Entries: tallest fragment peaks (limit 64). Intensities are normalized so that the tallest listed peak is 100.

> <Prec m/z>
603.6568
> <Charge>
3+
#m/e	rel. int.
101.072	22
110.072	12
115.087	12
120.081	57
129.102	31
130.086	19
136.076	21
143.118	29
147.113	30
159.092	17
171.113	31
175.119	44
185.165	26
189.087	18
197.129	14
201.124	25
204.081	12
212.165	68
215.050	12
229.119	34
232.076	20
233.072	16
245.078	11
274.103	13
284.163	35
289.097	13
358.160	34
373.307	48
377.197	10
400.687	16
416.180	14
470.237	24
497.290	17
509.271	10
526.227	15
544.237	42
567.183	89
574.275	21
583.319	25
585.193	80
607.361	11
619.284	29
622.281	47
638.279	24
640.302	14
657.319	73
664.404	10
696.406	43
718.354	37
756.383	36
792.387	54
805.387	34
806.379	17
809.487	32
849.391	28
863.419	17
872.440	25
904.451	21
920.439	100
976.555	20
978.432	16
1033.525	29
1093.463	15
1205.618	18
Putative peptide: AC[+57.0215]GLLEDIQILLDAHK
Posterior probability: 90%
Precursor error: -0.9 ppm
Share of listed intensity explained: 15%
Bond coverage: 7 of 15
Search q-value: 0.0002
Protein: Uncharacterized protein (Tb11.01.1340, Q383X1)
Location: 115-130
Organism: Trypanosoma brucei
Observed mass: 1807.949 Da
Residues whose order the peaks leave open: A1-C2, L4-Q9, D13-H15
What each peak is: 147.113 y1, 470.237 y4, 583.319 y5, 696.406 y6, 809.487 y7, 232.076 b2, 289.097 b3, 129.102 y1-H2O, 130.086 y1-NH3, 204.081 a2, 101.072 Imm-Q, 110.072 Imm-H

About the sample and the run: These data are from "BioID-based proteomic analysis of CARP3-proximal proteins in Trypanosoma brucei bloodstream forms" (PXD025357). Taxonomy: Trypanosoma brucei. Sample details: material: cells; time: bloodstream form. The protease used was trypsin. Acquired on Q Exactive. Fragment m/z values are singly charged equivalents where a charge could be assigned, and as recorded otherwise.